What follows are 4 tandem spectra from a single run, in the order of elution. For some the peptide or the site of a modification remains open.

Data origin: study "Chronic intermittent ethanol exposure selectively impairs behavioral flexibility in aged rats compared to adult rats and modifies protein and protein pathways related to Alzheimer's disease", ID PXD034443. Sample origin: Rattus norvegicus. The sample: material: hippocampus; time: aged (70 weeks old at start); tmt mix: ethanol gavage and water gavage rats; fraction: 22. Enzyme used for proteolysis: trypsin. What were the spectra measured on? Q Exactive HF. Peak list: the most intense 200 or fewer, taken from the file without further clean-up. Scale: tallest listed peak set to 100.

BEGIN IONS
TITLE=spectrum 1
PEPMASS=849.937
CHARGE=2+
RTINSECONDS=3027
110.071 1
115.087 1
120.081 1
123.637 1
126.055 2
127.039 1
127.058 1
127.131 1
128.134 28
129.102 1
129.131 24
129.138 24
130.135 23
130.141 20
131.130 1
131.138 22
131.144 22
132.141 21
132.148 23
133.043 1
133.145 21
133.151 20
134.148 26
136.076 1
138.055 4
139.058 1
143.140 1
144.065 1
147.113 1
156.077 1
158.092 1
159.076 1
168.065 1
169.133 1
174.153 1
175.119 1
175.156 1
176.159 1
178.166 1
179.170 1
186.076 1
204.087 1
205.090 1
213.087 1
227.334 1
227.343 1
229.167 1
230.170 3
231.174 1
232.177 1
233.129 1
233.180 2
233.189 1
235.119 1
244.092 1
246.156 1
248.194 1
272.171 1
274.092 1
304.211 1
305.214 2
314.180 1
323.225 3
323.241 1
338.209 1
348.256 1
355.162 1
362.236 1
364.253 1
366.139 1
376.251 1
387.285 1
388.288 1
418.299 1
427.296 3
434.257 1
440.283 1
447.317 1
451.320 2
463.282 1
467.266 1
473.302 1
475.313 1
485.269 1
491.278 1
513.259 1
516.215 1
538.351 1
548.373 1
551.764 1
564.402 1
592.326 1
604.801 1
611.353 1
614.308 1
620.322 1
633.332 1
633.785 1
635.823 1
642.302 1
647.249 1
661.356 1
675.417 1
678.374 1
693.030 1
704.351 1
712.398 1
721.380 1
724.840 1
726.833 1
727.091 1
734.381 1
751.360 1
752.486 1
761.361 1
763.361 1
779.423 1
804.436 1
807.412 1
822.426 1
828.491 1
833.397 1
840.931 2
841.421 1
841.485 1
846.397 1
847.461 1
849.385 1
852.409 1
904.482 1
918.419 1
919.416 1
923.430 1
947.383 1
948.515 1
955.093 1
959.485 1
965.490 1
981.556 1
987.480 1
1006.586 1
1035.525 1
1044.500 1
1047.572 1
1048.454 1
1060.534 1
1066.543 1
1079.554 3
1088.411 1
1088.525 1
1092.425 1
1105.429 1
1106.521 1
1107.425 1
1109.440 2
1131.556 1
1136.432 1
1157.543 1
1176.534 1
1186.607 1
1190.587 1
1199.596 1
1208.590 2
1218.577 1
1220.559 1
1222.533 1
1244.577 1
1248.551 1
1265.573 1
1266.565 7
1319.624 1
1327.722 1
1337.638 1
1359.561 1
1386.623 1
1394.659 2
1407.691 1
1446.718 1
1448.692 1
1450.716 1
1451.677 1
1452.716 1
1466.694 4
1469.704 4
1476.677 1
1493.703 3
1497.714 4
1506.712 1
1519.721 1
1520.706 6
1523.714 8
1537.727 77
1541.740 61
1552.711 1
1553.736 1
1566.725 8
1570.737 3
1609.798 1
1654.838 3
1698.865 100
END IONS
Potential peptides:
  (+304.21)-GEEMTLTC(+57.02)K(+304.21) + a sodium ion in place of a proton (+21.982 Da) (site open) 40%
  something unlisted 60%
Peak labels: 451.320 is y1 | 611.353 is y2 | 712.398 is y3 | 1208.590 is y7 | 604.801 is y7++ | 1337.638 is y8 | 362.236 is b1 | 491.278 is b2 | 642.302 is b3 | 987.480 is b6 | 1088.525 is b7 | 1248.551 is b8 | 1190.587 is y7-H2O | 1319.624 is y8-H2O | 463.282 is a2 | 614.308 is a3 | 959.485 is a6 | 1060.534 is a7 | 1220.559 is a8 | 840.931 is precursor-H2O++ | 841.421 is precursor-NH3++ | 1698.865 is precursor | 133.043 is immonium C(cam) | 305.214 is whole tag | 127.131 is reporter | 128.134 is reporter | 129.131 is reporter | 129.138 is reporter | 130.135 is reporter | 130.141 is reporter | 131.138 is reporter | 131.144 is reporter | 132.141 is reporter | 132.148 is reporter | 133.145 is reporter | 133.151 is reporter | 134.148 is reporter

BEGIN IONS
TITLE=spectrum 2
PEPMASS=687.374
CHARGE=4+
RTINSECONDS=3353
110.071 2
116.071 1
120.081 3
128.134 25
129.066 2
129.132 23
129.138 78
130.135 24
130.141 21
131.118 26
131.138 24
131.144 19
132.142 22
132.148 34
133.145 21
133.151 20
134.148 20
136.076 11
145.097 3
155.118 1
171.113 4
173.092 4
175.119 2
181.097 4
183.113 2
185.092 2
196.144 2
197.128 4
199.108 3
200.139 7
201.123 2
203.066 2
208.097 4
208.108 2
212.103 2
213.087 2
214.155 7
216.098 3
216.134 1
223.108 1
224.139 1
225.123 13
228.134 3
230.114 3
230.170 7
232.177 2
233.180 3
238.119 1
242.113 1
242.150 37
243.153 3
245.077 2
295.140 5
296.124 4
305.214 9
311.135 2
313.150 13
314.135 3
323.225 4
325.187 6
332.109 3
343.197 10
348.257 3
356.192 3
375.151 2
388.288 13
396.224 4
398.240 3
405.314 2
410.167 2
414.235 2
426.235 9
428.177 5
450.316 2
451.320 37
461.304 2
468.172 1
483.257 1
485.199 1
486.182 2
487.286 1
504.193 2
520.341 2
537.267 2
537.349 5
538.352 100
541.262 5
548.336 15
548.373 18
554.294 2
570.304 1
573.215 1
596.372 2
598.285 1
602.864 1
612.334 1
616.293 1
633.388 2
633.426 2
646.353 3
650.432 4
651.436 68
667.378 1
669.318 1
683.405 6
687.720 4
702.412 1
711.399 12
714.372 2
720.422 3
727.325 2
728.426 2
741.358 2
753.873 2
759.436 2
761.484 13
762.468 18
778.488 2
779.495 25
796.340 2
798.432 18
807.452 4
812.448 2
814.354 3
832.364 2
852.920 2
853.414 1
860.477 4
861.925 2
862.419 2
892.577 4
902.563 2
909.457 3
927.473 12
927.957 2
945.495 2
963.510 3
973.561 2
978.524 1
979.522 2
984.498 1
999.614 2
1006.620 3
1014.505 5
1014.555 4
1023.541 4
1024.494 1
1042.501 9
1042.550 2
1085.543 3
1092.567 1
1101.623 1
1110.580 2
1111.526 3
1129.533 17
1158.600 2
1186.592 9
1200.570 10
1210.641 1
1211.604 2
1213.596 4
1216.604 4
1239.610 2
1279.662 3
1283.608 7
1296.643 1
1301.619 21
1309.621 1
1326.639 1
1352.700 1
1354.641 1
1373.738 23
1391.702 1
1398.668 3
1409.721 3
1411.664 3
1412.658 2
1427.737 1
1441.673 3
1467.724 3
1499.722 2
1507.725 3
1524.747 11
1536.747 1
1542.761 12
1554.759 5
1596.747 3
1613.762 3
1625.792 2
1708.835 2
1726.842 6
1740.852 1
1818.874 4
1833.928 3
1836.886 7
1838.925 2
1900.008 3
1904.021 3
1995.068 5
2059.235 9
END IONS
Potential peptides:
  LQTASDESYK(+304.21)DPTNIQLSK(+304.21) 99%
Protein match: Spectrin alpha chain, non-erythrocytic 1 (Sptan1, A0A0G2JTH0)
Species: Rattus norvegicus
Peak labels: 451.320 is y1 | 538.352 is y2 | 651.436 is y3 | 779.495 is y4 | 892.577 is y5 | 1006.620 is y6 | 602.864 is y8++ | 242.150 is b2 | 343.197 is b3 | 414.235 is b4 | 616.293 is b6 | 832.364 is b8 | 1427.737 is b10 | 714.372 is b10++ | 1542.761 is b11 | 1740.852 is b13 | 927.957 is b14++ | 984.498 is b15++ | 520.341 is y2-H2O | 633.426 is y3-H2O | 761.484 is y4-H2O | 762.468 is y4-NH3 | 224.139 is b2-H2O | 225.123 is b2-NH3 | 325.187 is b3-H2O | 396.224 is b4-H2O | 483.257 is b5-H2O | 598.285 is b6-H2O | 727.325 is b7-H2O | 814.354 is b8-H2O | 1409.721 is b10-H2O | 1524.747 is b11-H2O | 861.925 is b13-H2O++ | 1836.886 is b14-H2O | 214.155 is a2 | 1373.738 is precursor++ | 145.097 is internal TA-CO | 171.113 is internal PT-CO | 173.092 is internal TA | 181.097 is internal PT-H2O | 183.113 is internal LS-H2O | 185.092 is internal DP-CO | 199.108 is internal PT | 200.139 is internal NI-CO | 201.123 is internal LS | 203.066 is internal SD | 212.103 is internal QT-H2O | 213.087 is internal DP | 216.098 is internal TN | 228.134 is internal NI | 230.114 is internal QT | 245.077 is internal DE | 295.140 is internal PTN-H2O | 296.124 is internal DPT-H2O | 313.150 is internal PTN | 314.135 is internal DPT | 332.109 is internal SDE | 356.192 is internal NIQ | 375.151 is internal TASD | 426.235 is internal PTNI | 428.177 is internal DPTN | 548.336 is internal K(+304.21)D | 554.294 is internal PTNIQ | 596.372 is internal YK(+304.21) | 667.378 is internal PTNIQL | 683.405 is internal SYK(+304.21) | 711.399 is internal YK(+304.21)D | 798.432 is internal SYK(+304.21)D | 812.448 is internal ESYK(+304.21) | 136.076 is immonium Y | 305.214 is whole tag | 128.134 is reporter | 129.132 is reporter | 129.138 is reporter | 130.135 is reporter | 130.141 is reporter | 131.138 is reporter | 131.144 is reporter | 132.142 is reporter | 132.148 is reporter | 133.145 is reporter | 133.151 is reporter | 134.148 is reporter | 243.153 is b2 iso1

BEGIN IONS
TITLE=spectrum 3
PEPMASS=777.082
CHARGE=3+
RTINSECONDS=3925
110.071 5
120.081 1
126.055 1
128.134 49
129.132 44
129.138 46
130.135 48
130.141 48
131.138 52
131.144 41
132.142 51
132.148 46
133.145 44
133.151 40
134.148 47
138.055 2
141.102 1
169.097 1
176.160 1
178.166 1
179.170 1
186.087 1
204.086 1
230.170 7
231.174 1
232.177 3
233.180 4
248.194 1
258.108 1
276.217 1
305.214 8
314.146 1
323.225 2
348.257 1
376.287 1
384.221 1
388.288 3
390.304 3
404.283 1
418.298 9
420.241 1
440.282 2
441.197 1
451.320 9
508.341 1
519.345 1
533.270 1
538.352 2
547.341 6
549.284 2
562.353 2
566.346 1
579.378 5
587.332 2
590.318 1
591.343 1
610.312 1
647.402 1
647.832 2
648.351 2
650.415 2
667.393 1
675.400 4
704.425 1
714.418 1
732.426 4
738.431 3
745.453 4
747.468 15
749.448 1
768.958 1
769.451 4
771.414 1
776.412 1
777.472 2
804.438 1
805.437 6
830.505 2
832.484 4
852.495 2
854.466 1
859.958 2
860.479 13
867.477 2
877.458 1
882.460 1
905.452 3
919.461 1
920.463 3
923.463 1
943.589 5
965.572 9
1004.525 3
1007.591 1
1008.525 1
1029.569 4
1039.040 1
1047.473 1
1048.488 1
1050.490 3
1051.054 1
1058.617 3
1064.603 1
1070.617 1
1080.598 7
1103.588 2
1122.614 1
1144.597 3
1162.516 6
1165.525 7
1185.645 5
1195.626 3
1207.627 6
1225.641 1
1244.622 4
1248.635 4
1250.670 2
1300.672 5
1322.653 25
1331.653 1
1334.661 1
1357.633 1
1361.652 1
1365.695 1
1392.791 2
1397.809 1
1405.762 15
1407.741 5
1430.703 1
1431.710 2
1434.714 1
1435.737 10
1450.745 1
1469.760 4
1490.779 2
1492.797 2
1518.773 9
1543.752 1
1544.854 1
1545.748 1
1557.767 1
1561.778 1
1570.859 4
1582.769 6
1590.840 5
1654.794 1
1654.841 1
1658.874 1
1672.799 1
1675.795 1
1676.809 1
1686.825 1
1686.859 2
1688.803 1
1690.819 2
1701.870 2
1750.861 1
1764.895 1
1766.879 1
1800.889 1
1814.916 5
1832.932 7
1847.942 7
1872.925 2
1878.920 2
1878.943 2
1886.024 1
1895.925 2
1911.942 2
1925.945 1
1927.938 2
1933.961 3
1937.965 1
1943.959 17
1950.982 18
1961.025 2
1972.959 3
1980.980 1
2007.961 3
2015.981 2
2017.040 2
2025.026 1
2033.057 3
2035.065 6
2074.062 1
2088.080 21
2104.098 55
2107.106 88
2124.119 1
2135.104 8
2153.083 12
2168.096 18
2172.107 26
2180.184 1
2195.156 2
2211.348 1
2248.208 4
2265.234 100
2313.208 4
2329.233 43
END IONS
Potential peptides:
  (+304.21)-LEQGQPIDDLM(+15.99)PAQK(+304.21) and a sodium ion in place of a proton (+21.982 Da), position not fixed by the fragments 90%
Protein match: Creatine kinase B-type (Ckb, P07335)
Species: Rattus norvegicus
Peak labels: 451.320 is y1 | 579.378 is y2 | 650.415 is y3 | 747.468 is y4 | 1007.591 is y6 | 1144.597 is y7 | 1469.760 is y10 | 1654.841 is y12 | 1911.942 is y14 | 418.298 is b1 | 547.341 is b2 | 675.400 is b3 | 732.426 is b4 | 860.479 is b5 | 1070.617 is b7 | 1185.645 is b8 | 1322.653 is b9 | 1435.737 is b10 | 1582.769 is b11 | 1750.861 is b13 | 1878.920 is b14 | 562.353 is y2-NH3 | 830.505 is y5-CH4SO | 943.589 is y6-CH4SO | 1080.598 is y7-CH4SO | 1195.626 is y8-CH4SO | 1405.762 is y10-CH4SO | 1590.840 is y12-CH4SO | 1764.895 is y13-H2O | 1847.942 is y14-CH4SO | 1518.773 is b11-CH4SO | 1686.859 is b13-CH4SO | 1814.916 is b14-CH4SO | 390.304 is a1 | 519.345 is a2 | 647.402 is a3 | 704.425 is a4 | 832.484 is a5 | 1407.741 is a10 | 771.414 is precursor-NH3+++ | 2329.233 is precursor | 305.214 is whole tag | 128.134 is reporter | 129.132 is reporter | 129.138 is reporter | 130.135 is reporter | 130.141 is reporter | 131.138 is reporter | 131.144 is reporter | 132.142 is reporter | 132.148 is reporter | 133.145 is reporter | 133.151 is reporter | 134.148 is reporter

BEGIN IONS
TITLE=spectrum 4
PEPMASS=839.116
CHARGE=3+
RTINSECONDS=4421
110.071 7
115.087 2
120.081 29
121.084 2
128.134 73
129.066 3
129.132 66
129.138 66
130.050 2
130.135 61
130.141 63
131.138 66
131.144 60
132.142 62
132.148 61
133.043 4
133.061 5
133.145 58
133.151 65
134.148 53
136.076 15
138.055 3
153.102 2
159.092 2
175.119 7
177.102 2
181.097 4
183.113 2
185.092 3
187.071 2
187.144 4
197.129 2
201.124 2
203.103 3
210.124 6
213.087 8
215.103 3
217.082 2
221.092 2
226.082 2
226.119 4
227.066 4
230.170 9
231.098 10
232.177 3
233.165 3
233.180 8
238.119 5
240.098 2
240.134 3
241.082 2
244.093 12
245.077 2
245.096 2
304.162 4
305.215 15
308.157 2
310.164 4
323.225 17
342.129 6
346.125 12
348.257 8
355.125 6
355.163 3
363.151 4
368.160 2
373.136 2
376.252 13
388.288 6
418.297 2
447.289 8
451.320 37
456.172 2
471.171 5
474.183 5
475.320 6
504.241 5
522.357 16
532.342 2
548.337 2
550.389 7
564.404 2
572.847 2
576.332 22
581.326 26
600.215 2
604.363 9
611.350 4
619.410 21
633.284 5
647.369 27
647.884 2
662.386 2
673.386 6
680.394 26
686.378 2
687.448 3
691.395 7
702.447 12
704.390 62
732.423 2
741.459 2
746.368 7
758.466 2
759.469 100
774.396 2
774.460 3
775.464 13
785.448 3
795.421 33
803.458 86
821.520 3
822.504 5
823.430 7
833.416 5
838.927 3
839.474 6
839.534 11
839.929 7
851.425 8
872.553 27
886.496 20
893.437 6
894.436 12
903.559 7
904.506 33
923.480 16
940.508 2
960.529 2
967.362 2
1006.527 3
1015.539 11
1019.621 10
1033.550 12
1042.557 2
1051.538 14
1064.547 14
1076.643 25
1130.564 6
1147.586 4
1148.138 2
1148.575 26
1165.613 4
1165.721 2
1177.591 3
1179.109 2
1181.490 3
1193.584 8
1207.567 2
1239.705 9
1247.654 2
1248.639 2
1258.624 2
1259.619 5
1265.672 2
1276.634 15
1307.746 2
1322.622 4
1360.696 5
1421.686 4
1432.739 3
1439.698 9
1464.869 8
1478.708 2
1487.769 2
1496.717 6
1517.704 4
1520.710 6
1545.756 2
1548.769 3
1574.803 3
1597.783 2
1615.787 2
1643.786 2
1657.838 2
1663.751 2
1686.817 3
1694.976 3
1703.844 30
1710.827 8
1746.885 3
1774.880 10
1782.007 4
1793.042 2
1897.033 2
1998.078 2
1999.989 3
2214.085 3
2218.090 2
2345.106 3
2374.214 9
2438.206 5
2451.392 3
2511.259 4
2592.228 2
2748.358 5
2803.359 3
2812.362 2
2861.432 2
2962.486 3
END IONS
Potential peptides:
  (+304.21)-AAEAGVTEDQYGFLGT(-18.01)PAK(+304.21) 90%
Protein match: Microtubule-associated protein 1B (Map1b, P15205)
Species: Rattus norvegicus
Peak labels: 451.320 is y1 | 522.357 is y2 | 619.410 is y3 | 702.447 is y4 | 759.469 is y5 | 872.553 is y6 | 1019.621 is y7 | 1076.643 is y8 | 1239.705 is y9 | 376.252 is b1 | 447.289 is b2 | 576.332 is b3 | 647.369 is b4 | 704.390 is b5 | 803.458 is b6 | 904.506 is b7 | 1033.550 is b8 | 1148.575 is b9 | 1276.634 is b10 | 1439.698 is b11 | 1496.717 is b12 | 1643.786 is b13 | 741.459 is y5-H2O | 611.350 is y9-H2O++ | 686.378 is b5-H2O | 785.448 is b6-H2O | 886.496 is b7-H2O | 1015.539 is b8-H2O | 1130.564 is b9-H2O | 1258.624 is b10-H2O | 1259.619 is b10-NH3 | 1421.686 is b11-H2O | 1478.708 is b12-H2O | 348.257 is a1 | 548.337 is a3 | 775.464 is a6 | 1248.639 is a10 | 1615.787 is a13 | 129.066 is internal AG | 153.102 is internal T(-18.01)P-CO | 181.097 is internal T(-18.01)P | 183.113 is internal VT-H2O | 201.124 is internal VT | 203.103 is internal TE-CO | 213.087 is internal TE-H2O | 217.082 is internal ED-CO | 221.092 is internal YG | 227.066 is internal ED-H2O | 231.098 is internal TE | 238.119 is internal GT(-18.01)P | 244.093 is internal DQ | 245.077 is internal ED | 346.125 is internal TED | 355.125 is internal EDQ-H2O | 368.160 is internal YGF | 373.136 is internal EDQ | 474.183 is internal TEDQ | 120.081 is immonium F | 136.076 is immonium Y | 305.215 is whole tag | 128.134 is reporter | 129.132 is reporter | 129.138 is reporter | 130.135 is reporter | 130.141 is reporter | 131.138 is reporter | 131.144 is reporter | 132.142 is reporter | 132.148 is reporter | 133.145 is reporter | 133.151 is reporter | 134.148 is reporter | 121.084 is immonium F iso1 | 245.096 is internal DQ iso1